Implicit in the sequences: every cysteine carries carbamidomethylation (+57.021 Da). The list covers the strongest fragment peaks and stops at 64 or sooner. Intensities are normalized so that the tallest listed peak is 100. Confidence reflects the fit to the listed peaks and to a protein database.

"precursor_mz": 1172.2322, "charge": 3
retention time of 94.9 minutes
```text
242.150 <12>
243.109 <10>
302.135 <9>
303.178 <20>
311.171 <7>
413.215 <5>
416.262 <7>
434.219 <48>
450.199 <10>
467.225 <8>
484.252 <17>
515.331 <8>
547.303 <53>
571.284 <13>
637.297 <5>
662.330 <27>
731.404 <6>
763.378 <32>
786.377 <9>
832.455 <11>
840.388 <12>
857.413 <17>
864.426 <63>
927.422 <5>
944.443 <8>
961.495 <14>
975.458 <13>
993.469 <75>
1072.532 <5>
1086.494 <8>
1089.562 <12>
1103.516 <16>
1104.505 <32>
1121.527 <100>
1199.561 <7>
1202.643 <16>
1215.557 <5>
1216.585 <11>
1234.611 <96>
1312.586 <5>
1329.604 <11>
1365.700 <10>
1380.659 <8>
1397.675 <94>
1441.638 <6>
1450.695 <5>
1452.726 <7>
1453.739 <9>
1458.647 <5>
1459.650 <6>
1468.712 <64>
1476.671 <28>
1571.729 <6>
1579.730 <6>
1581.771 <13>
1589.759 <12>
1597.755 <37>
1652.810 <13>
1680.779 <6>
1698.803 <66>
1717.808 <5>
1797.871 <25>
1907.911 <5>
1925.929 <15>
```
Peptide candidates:
- GLNQASTNASN[Deamidated]GVNFIQVTEAYLQETTDIMQR (0.90)
Modified residues: deamidation on N11
Chemical formula: C148H236N42O55S
Precursor mass error: +1.9 ppm
Intensity explained: 85%
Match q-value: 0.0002
Matched peaks:
242.150	internal-IQ
243.109	internal-NQ
302.135	internal-TEA
303.178	y2
413.215	b4
434.219	y3
467.225	b5-NH3
484.252	b5
547.303	y4
571.284	b6
662.330	y5
763.378	y6
786.377	b8
840.388	b9-NH3
857.413	b9
864.426	y7
927.422	b10-NH3
944.443	b10
975.458	y8-H2O
993.469	y8
1103.516	y9-H2O
1104.505	y9-NH3
1121.527	y9
1215.557	b13
1234.611	y10
1312.586	b14-NH3
1329.604	b14
1380.659	y11-NH3
1397.675	y11
1450.695	y12-H2O
1459.650	b15-NH3
1468.712	y12
1476.671	b15
1589.759	b16
1597.755	y13
1680.779	y14-H2O
1698.803	y14
1717.808	b17
1797.871	y15
1907.911	y16-H2O
1925.929	y16

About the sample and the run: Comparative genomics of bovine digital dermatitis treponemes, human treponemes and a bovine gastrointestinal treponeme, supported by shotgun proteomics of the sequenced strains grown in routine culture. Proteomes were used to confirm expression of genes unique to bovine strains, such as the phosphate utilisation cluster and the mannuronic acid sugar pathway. Sample details: organism: Treponema phagedenis; material: cell pellet. Proteins were digested with trypsin. Instrument = Q Exactive.